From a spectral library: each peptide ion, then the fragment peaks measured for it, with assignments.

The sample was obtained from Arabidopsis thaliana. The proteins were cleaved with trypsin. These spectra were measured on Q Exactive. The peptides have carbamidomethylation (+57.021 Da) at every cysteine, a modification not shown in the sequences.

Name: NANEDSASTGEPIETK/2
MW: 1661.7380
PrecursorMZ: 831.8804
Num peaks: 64
129.103 78 y1-H2O
141.067 80
147.113 69 y1
158.093 265 a2
169.062 69 b2-NH3
183.150 69 internal PI-CO
186.088 369 b2
211.145 67 internal PI
216.099 66 internal NE-CO
226.083 86 internal NE-H2O
230.152 38 y2-H2O
244.094 178 internal NE
248.162 243 y2
266.078 78
283.104 130 b3-NH3
300.131 122 b3
325.116 39
340.188 146 internal EPI
342.098 31
359.122 81 internal NED
359.194 177 y3-H2O
377.205 169 y3
395.122 35
412.151 45 b4-NH3
429.177 112 b4
430.167 42
440.146 45
441.236 69 internal PIET
446.153 32 internal NEDS
490.291 36 y4
492.143 34
499.183 35
500.170 34
509.168 40
510.152 39
527.174 63 b5-NH3
544.204 31 b5
569.332 69 y5-H2O
587.343 999 y5
596.203 37
614.216 37 b6-NH3
627.305 33
650.214 39
667.242 47
668.219 49
685.254 41 b7-NH3
698.376 38 y6-H2O
716.386 48 y6
773.410 282 y7
874.458 250 y8
908.445 36
943.483 42 y9-H2O
961.489 433 y9
1032.526 225 y10
1101.548 33 y11-H2O
1119.557 264 y11
1216.578 36 y12-H2O
1217.576 39 y12-H2O iso1
1234.585 261 y12
1345.601 47
1346.637 34
1363.626 120 y13
1365.626 34
1477.669 76 y14
Chance of being right: 99%

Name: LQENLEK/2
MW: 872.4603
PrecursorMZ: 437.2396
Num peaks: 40
120.082 87
129.103 720 y1-H2O
130.087 452 y1-NH3
131.119 564
136.077 106
143.118 619
147.113 794 y1
155.082 76
169.098 319
173.093 91
175.120 150
197.129 328
201.124 100
204.135 388
225.125 87 b2-NH3
235.110 122
240.136 91
242.150 164 b2
244.095 112 internal EN
258.146 351 y2-H2O
268.166 128
276.156 154 y2
322.189 569
337.189 166
339.167 108 internal ENL-H2O
355.126 390
357.175 90 internal ENL
371.691 134 y6-H2O++
389.240 132 y3
440.216 138
468.208 135 b4-NH3
503.285 164 y4
614.311 153 y5-H2O
632.325 999 y5
666.360 142
671.408 130
742.365 302
743.363 846 y6-NH3
760.386 491 y6
765.430 122
Chance of being right: 99%